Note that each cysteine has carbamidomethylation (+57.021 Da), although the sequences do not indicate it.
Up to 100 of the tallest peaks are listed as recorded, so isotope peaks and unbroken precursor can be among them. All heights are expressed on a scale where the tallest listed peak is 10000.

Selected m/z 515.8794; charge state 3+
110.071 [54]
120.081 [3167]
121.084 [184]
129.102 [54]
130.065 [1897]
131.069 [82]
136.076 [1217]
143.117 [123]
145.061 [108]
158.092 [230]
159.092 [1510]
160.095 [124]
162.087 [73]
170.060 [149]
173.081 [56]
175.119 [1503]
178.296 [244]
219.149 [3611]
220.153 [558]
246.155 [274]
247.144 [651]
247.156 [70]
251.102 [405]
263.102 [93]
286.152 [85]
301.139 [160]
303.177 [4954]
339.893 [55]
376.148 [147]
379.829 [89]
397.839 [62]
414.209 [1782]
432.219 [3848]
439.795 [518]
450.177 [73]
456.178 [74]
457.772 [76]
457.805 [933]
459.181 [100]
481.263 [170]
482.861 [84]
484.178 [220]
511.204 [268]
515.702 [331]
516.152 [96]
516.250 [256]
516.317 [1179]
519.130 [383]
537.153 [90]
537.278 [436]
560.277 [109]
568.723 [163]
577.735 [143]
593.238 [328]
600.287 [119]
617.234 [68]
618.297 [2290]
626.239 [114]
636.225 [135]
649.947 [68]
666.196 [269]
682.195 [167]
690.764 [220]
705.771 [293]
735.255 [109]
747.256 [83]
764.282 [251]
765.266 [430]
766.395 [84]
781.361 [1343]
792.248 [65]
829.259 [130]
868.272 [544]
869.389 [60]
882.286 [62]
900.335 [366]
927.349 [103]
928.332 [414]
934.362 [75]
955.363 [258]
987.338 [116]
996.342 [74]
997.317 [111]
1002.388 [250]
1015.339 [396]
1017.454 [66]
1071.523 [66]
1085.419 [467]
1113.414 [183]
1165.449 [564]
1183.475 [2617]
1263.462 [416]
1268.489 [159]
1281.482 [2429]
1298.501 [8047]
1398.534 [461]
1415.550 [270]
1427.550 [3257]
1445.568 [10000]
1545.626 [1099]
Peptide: VFDYSEYWEGAR with an aluminium ion in place of three protons (+23.958 Da); the site is not settled
Assignment confidence: 0.90
Protein: Pyruvate carboxylase, mitochondrial (PC, P11498) | Location: 831-842 | Precursor neutral mass: 1544.616 Da
Peaks accounted for: y1 (175.119), y2 (246.155), y3 (303.177), y4 (432.219), y5 (618.297), y6 (781.361), y7 (934.362), y8++ (511.204), b2 (247.144), b6 (765.266), b7 (928.332), y1-NH3 (158.092), y3-NH3 (286.152), y4-H2O (414.209), y5-H2O (600.287), y5-NH3++ (301.139), y10-H2O (1281.482), b6-H2O (747.256), a2 (219.149), a7 (900.335), precursor (1545.626), YS internal (251.102), FD internal (263.102), DYSE[Cation:Al] internal (519.130), F immonium (120.081), Y immonium (136.076), W immonium (159.092), F immonium isotope (121.084), W immonium isotope (160.095), a2 isotope (220.153), y2 isotope (247.156)

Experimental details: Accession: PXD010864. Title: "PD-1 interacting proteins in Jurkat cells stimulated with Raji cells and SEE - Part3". The sample was prepared from Homo sapiens. Sample conditions: strain: Jurkat T cells with Raji B cells; material: cell lysate; extract: Strep-Tactin affinity purification of PD-1 complexes. Cleaved with trypsin. For these measurements the instrument was Orbitrap Fusion Lumos. Charge deconvolution was applied to those fragments whose charge was readable.